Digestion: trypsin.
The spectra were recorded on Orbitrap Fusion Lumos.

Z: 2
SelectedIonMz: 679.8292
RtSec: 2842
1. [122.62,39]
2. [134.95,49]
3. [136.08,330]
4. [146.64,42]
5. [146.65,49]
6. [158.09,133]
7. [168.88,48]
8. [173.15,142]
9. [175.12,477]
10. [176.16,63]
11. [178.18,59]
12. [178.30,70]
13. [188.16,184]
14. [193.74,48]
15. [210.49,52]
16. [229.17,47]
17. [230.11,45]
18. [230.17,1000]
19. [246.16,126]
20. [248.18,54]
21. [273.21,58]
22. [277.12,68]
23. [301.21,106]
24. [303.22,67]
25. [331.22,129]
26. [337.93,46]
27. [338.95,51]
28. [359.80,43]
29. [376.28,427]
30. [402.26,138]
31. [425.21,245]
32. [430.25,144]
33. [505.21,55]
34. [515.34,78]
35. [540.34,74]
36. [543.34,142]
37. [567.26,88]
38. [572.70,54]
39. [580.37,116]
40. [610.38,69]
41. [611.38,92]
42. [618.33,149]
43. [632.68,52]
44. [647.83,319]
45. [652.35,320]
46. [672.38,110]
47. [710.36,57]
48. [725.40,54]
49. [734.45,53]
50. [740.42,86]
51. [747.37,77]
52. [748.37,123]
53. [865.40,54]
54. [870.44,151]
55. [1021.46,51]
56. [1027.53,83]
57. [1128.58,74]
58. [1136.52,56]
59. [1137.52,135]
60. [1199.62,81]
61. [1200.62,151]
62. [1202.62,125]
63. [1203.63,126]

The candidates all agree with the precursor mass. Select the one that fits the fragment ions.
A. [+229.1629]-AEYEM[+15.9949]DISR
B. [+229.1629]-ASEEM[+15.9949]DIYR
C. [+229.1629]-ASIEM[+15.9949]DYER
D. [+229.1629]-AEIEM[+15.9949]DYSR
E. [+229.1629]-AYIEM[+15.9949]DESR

D, i.e. [+229.1629]-AEIEM[+15.9949]DYSR. Matched b and y ion counts: 3 for A, 3 for B, 2 for C, 6 for D and 2 for E.

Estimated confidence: 99%
Ions assigned: 175.12 y1, 425.21 y3, 301.21 b1, 430.25 b2, 543.34 b3, 672.38 b4, 158.09 y1-NH3, 865.40 y7-CH4SO, 870.44 b6-CH4SO, 273.21 a1, 402.26 a2, 515.34 a3, 647.83 precursor-CH4SO++, 136.08 Imm-Y, 230.17 whole tag